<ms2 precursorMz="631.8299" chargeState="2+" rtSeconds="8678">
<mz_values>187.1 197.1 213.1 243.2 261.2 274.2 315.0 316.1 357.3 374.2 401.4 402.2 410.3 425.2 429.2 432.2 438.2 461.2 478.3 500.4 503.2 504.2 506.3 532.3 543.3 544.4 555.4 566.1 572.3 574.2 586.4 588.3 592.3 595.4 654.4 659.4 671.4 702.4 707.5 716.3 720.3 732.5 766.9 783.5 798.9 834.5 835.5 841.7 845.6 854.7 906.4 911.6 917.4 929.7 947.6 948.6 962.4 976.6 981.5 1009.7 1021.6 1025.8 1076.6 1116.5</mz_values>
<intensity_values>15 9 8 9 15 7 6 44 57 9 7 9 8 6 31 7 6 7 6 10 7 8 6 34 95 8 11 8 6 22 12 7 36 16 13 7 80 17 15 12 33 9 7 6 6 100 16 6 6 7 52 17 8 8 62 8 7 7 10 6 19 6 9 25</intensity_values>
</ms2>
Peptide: DAELYQWPIK [99%]
Elemental formula: C60H87N13O17
Share of listed intensity explained: 63%
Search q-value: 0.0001
Residues the ladder does not order: D1-A2, P8-I9
Matched peaks:
| m/z | ion |
|---|---|
| 187.1 | b2 |
| 243.2 | y2-NH3 |
| 316.1 | b3 |
| 357.3 | y3 |
| 429.2 | b4 |
| 543.3 | y4 |
| 544.4 | y4 M+1 |
| 574.2 | b5-H2O |
| 592.3 | b5 |
| 654.4 | y5-NH3 |
| 671.4 | y5 |
| 720.3 | b6 |
| 834.5 | y6 |
| 835.5 | y6 M+1 |
| 906.4 | b7 |
| 947.6 | y7 |
| 948.6 | y7 M+1 |
| 1076.6 | y8 |
| 1116.5 | b9 |

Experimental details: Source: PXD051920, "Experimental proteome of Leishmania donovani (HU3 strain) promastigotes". Sample species: Leishmania donovani. Sample conditions: strain: HU3; material: promastigote cells; time: mid-logarithmic growth phase; medium: RPMI with 10% fetal bovine serum and hemin. Proteins were cut into peptides with trypsin. MS instrument: LTQ Orbitrap Velos. Low-resolution MS/MS; allow 0.5 m/z on fragment masses.